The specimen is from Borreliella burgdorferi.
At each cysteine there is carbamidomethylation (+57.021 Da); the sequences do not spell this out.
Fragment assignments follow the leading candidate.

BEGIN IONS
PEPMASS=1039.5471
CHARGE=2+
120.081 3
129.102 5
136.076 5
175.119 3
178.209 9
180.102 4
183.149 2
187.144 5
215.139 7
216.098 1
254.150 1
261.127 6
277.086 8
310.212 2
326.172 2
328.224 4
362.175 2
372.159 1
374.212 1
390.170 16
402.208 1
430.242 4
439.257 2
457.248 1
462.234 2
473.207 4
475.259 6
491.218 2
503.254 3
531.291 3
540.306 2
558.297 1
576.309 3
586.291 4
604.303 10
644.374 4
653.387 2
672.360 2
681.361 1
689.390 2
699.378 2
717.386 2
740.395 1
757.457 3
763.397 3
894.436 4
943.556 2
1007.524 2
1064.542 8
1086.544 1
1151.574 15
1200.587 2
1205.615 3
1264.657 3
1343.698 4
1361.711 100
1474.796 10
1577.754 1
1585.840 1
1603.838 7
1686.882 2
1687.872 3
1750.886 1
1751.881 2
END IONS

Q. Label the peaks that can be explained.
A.
m/z 175.119: y1
m/z 462.234: y4
m/z 763.397: y7
m/z 894.436: y8
m/z 1007.524: y9
m/z 1064.542: y10
m/z 1151.574: y11
m/z 1264.657: y12
m/z 1361.711: y13
m/z 681.361: y13++
m/z 1474.796: y14
m/z 1603.838: y15
m/z 1750.886: y16
m/z 215.139: b2
m/z 328.224: b3
m/z 475.259: b4
m/z 604.303: b5
m/z 717.386: b6
m/z 1343.698: y13-H2O
m/z 672.360: y13-H2O++
m/z 1585.840: y15-H2O
m/z 1686.882: y16-CH4SO
m/z 310.212: b3-H2O
m/z 457.248: b4-H2O
m/z 540.306: b5-CH4SO
m/z 586.291: b5-H2O
m/z 653.387: b6-CH4SO
m/z 699.378: b6-H2O
m/z 187.144: a2
m/z 576.309: a5
m/z 689.390: a6
m/z 261.127: int(IM[+15.9949])
m/z 277.086: int(M[+15.9949]E)
m/z 372.159: int(IM[+15.9949]E-H2O)
m/z 374.212: int(IIM[+15.9949])
m/z 390.170: int(IM[+15.9949]E)
m/z 503.254: int(IIM[+15.9949]E)
m/z 1687.872: y16-CH4SO iso1
m/z 1751.881: y16 iso1

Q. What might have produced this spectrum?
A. TIIM[+15.9949]ELPISGLMSTLSAER [0.99]